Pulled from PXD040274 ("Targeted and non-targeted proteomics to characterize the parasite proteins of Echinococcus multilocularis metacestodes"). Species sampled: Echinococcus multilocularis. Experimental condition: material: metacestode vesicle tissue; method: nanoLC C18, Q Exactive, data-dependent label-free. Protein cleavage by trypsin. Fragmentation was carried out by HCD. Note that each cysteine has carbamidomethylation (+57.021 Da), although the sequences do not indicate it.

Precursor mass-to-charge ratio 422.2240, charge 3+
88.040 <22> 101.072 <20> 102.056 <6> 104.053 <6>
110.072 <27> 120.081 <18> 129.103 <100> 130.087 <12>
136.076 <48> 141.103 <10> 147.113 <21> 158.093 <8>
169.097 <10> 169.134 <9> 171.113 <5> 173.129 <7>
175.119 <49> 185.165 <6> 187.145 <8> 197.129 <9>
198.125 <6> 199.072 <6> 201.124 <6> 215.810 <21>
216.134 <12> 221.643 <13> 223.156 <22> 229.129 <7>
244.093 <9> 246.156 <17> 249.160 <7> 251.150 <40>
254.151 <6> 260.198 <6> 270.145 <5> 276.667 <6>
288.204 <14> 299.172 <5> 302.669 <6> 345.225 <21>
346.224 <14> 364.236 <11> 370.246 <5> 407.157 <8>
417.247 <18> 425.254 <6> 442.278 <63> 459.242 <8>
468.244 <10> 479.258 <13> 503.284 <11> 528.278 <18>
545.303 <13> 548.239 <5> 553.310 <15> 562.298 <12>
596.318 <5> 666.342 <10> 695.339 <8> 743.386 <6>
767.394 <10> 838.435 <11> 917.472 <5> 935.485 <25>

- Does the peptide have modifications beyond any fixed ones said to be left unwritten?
  The answer is no.

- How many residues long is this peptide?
  11 residues long.

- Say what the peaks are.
  175.119 [y1], 246.156 [y2], 345.225 [y3], 442.278 [y4], 221.643 [y4++], 251.150 [b2], 364.236 [b3], 479.258 [b4], 695.339 [b6], 158.093 [y1-NH3], 229.129 [y2-NH3], 425.254 [y4-NH3], 553.310 [y5-NH3], 346.224 [b3-H2O], 562.298 [b5-H2O], 223.156 [a2], 88.040 [Imm-D], 101.072 [Imm-Q], 110.072 [Imm-H]

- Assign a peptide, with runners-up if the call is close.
  #1 HLLDTDQPVAR (confidence 0.90)
Looks chimeric with: LSKPATYDQIK [z=3] - 147.113 [y1], 201.124 [b2], 260.198 [y2], 503.284 [y4], 666.342 [y5], 767.394 [y6], 838.435 [y7], 935.485 [y8]